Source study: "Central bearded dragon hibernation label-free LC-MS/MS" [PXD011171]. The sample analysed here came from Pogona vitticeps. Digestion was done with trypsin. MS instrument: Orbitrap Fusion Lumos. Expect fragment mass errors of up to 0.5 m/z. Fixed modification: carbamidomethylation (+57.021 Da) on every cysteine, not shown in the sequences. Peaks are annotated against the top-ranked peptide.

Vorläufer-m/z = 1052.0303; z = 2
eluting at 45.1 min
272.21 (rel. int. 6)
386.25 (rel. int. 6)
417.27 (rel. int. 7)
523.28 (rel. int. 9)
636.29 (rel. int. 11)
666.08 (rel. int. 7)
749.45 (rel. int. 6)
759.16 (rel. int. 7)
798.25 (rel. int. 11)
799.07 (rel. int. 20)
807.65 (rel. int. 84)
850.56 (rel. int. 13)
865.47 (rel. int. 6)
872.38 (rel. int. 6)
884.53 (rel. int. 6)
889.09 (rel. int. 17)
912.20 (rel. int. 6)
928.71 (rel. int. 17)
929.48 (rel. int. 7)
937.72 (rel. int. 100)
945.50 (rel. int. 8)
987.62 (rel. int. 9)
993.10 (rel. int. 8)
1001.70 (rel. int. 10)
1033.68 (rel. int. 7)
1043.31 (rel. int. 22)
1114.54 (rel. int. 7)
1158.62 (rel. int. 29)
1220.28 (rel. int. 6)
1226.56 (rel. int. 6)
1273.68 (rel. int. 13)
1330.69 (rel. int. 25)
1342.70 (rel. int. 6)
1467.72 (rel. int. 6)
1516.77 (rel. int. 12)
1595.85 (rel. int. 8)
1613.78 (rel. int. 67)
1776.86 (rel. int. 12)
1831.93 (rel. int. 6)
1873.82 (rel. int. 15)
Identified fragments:
- 272.21: y2 +PR
- 386.25: y3 +N
- 523.28: y4 +H
- 636.29: y5 +L
- 749.45: y6 +L
- 850.56: y7 +T
- 987.62: y8 +H
- 1158.62: y10 +GN
- 1273.68: y11 +D
- 1330.69: y12 +G
- 666.08: y12++
- 1516.77: y13 +W
- 759.16: y13++
- 1613.78: y14 +P
- 807.65: y14++
- 1776.86: y15 +Y
- 889.09: y15++
- 1873.82: y16 +P
- 937.72: y16++
- 1001.70: y17++ +K
- 945.50: b8
- 1467.72: b13
- 1831.93: b16 +LHN
- 1595.85: y14-H2O
- 928.71: y16-H2O++
- 1043.31: precursor-H2O++
Peptide: TKPYPWGDGNHTLLHNPR (0.99)
Modified residues: none | Chemical formula: C95H139N29O26 | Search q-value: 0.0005 | Taxon: Pogona vitticeps | Neutral mass: 2102.046 Da | Residues the ladder does not order: G9-N10, P17-R18